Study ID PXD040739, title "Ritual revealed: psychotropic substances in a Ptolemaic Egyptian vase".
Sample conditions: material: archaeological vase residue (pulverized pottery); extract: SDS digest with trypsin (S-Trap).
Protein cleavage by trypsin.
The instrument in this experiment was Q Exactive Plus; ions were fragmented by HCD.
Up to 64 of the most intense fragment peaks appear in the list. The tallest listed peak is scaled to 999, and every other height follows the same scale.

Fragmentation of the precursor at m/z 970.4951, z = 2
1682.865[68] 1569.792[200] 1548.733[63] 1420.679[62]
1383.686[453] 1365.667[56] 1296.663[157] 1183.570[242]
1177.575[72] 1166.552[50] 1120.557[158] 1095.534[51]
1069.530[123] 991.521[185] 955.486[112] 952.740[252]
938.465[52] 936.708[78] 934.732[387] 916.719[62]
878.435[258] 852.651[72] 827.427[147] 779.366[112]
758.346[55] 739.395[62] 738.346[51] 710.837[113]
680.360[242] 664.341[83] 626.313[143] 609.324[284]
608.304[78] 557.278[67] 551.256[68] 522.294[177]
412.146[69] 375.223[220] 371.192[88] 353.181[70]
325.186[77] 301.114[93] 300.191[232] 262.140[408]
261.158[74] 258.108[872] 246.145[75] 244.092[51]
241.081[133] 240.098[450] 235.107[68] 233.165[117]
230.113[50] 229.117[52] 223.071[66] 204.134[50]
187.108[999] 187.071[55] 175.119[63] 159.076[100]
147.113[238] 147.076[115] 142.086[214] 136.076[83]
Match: EQIK[Carboxymethyl]SLNNQFASFIDK
ID confidence: 75%
Labelled peaks:
1682.865[68] [y14] 1569.792[200] [y13] 1548.733[63] [b13-NH3] 1420.679[62] [?]
1383.686[453] [y12] 1365.667[56] [y12-H2O] 1296.663[157] [y11] 1183.570[242] [y10]
1177.575[72] [?] 1166.552[50] [y10-NH3] 1120.557[158] [?] 1095.534[51] [b9-H2O]
1069.530[123] [y9] 991.521[185] [?] 955.486[112] [y8] 952.740[252] [?]
938.465[52] [y8-NH3] 936.708[78] [?] 934.732[387] [?] 916.719[62] [?]
878.435[258] [?] 852.651[72] [?] 827.427[147] [y7] 779.366[112] [?]
758.346[55] [?] 739.395[62] [b6-H2O] 738.346[51] [?] 710.837[113] [?]
680.360[242] [y6] 664.341[83] [?] 626.313[143] [b5-H2O] 609.324[284] [y5]
608.304[78] [?] 557.278[67] [b9^2] 551.256[68] [?] 522.294[177] [y4]
412.146[69] [?] 375.223[220] [y3] 371.192[88] [b3] 353.181[70] [b3-H2O]
325.186[77] [?] 301.114[93] [?] 300.191[232] [IK[Carboxymethyl] internal] 262.140[408] [y2]
261.158[74] [FI internal] 258.108[872] [b2] 246.145[75] [?] 244.092[51] [?]
241.081[133] [b2-NH3] 240.098[450] [b2-H2O] 235.107[68] [SF internal] 233.165[117] [FI-CO internal]
230.113[50] [a2] 229.117[52] [ID internal] 223.071[66] [?] 204.134[50] [?]
187.108[999] [?] 187.071[55] [?] 175.119[63] [?] 159.076[100] [AS internal]
147.113[238] [y1] 147.076[115] [?] 142.086[214] [?] 136.076[83] [?]